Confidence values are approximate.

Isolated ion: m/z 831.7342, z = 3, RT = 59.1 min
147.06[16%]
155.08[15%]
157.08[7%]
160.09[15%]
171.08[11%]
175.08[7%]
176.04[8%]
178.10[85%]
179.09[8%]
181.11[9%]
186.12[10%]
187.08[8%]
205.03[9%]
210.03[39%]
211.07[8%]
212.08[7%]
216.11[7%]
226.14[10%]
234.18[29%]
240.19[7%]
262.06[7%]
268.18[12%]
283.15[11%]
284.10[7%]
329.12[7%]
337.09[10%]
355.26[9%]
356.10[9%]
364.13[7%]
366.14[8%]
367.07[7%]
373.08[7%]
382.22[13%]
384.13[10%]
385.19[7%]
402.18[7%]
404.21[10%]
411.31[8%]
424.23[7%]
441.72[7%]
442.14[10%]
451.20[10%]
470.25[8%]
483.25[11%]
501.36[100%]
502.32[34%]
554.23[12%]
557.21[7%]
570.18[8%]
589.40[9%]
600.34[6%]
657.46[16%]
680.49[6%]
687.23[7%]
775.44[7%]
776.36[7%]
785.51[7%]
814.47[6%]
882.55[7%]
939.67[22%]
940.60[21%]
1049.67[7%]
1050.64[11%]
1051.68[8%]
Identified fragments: 147.06 = y1 +K | 234.18 = y2 +S | 404.21 = y4 +GI | 501.36 = y5 +P | 600.34 = y6 +V | 785.51 = y8 +QG | 882.55 = y9 +P | 939.67 = y10 +G | 402.18 = b5 | 687.23 = b8 +GLD | 483.25 = y5-H2O | 1049.67 = y11-H2O | 1050.64 = y11-NH3 | 384.13 = b5-H2O | 554.23 = b7-H2O | 442.14 = y9^2 or b6-NH3 | 657.46 = y7 or b15^2 | 502.32 = y5 13C | 1051.68 = y11-NH3 13C
Proposed peptides: {"GSAGEGLDGPDGDQGLQGPQGVPGISK": "90%"}
Elemental formula: C103H165N31O41; Error: +1.1 ppm; Explained intensity: 40%; Backbone bonds with an ion: 10 of 26; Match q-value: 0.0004; Neutral mass: 2492.181 Da

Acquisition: Digestion was done with trypsin. How were the ions fragmented? By HCD. Low-resolution MS/MS; allow 0.5 m/z on fragment masses.